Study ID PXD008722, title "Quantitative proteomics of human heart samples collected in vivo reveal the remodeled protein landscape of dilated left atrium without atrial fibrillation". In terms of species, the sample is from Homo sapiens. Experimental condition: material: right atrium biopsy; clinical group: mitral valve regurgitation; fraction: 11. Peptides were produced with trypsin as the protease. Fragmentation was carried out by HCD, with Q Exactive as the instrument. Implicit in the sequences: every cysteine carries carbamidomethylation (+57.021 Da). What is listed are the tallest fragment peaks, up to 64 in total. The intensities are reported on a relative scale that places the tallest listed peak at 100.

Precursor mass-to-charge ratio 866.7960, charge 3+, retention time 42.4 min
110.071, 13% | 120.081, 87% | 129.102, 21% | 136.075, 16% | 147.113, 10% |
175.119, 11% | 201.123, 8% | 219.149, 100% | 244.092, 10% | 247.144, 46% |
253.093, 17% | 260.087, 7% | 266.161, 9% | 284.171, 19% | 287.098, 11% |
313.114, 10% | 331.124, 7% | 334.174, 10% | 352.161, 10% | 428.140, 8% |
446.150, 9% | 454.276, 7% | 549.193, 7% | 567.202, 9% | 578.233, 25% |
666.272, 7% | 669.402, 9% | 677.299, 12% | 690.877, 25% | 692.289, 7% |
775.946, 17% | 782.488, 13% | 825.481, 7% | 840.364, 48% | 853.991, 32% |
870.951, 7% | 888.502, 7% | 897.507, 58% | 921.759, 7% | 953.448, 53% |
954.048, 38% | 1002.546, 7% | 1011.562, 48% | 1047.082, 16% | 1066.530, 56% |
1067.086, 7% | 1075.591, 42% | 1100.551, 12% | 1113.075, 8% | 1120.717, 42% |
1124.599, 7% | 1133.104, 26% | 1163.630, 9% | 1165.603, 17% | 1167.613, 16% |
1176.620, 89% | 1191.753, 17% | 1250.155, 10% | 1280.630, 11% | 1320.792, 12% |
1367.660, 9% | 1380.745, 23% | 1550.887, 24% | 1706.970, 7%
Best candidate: VFSN[Deamidated]GADLSGVTEEAPLKLSKAVHK - 99%
PTMs: deamidation on N4
Chemical formula: C115H188N30O38
Calculated mass: 2597.3701 Da
Precursor error: -1.5 ppm
Species: Homo sapiens
Precursor neutral mass: 2597.366 Da
Residues the ladder does not order: T12-E13, P16-K18, S20-K21, A22-V23
Assignments:
| m/z | ion |
|---|---|
| 110.071 | imm. H |
| 120.081 | imm. F |
| 129.102 | y(1)-18 |
| 147.113 | y(1) |
| 201.123 | int. LS |
| 219.149 | a(2) |
| 244.092 | int. N[Deamidated]GA |
| 247.144 | b(2) |
| 260.087 | int. SN[Deamidated]G |
| 266.161 | y(2)-18 |
| 284.171 | y(2) |
| 331.124 | int. SN[Deamidated]GA |
| 334.174 | b(3) |
| 454.276 | y(4) |
| 669.402 | y(6) |
| 692.289 | b(7) |
| 775.946 | y(14)^2 |
| 782.488 | y(7) |
| 825.481 | y(15)^2 |
| 853.991 | y(16)^2 |
| 888.502 | y(17)-18^2 |
| 897.507 | y(17)^2 |
| 954.048 | y(18)^2 |
| 1011.562 | y(19)^2 |
| 1047.082 | y(20)^2 |
| 1067.086 | y(21)-17^2 |
| 1075.591 | y(21)^2 |
| 1120.717 | y(10) |
| 1124.599 | y(22)-17^2 |
| 1133.104 | y(22)^2 |
| 1167.613 | y(23)-18^2 |
| 1176.620 | y(23)^2 |
| 1191.753 | y(11) |
| 1250.155 | y(24)^2 |
| 1320.792 | y(12) |
| 1550.887 | y(14) |
| 1706.970 | y(16) |